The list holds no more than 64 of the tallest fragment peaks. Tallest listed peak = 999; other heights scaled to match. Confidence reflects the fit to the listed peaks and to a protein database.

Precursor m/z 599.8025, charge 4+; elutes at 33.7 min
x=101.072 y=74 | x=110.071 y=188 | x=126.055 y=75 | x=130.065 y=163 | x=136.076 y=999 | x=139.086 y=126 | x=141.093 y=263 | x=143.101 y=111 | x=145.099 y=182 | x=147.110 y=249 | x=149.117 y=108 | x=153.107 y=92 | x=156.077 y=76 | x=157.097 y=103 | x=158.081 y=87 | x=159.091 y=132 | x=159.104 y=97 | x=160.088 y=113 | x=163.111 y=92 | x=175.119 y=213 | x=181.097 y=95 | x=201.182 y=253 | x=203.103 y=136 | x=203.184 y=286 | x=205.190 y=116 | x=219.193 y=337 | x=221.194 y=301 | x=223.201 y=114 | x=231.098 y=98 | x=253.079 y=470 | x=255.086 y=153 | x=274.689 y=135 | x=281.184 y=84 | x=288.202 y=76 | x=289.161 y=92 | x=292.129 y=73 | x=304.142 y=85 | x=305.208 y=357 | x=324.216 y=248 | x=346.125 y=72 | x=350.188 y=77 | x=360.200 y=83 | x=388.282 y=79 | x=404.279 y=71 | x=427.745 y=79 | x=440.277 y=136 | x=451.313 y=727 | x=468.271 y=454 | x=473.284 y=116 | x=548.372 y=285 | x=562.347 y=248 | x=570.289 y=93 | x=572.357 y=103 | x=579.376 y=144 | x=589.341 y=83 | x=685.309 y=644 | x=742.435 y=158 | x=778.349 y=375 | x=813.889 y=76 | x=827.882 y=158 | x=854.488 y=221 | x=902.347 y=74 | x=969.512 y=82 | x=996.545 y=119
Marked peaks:
* 451.313 = y1 +K[+304.2054]
* 579.376 = y2 +Q
* 742.435 = y3 +Y
* 468.271 = b1 +[+304.2054]-Y
* 570.289 = b7²⁺
* 685.309 = b9²⁺ +DD
* 778.349 = b10²⁺ +W
* 827.882 = b11²⁺ +V
* 562.347 = y2-NH3
* 440.277 = a1
* 101.072 = imm(Q)
* 136.076 = imm(Y)
* 159.091 = imm(W)
First choice: [+304.2054]-YPSSEDRDDWVYQK[+304.2054], probability 99%
Mods: an iTRAQ 8-plex tag on the N-terminus and an iTRAQ 8-plex tag on K14 | Monoisotopic mass: 2395.1906 Da | Precursor error: -4.0 ppm | Matched intensity: 37% | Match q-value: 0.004 | Source protein: VCBS repeat-containing protein (C7M84_000902, A0A423TV81) | Neutral mass: 2395.181 Da

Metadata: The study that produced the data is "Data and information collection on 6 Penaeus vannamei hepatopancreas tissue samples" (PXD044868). Source organism: Penaeus vannamei. Sample conditions: material: hepatopancreas; treatment: white spot syndrome virus infection; time: 12 h post infection. The proteins underwent trypsin digestion. MS instrument: Q Exactive HF.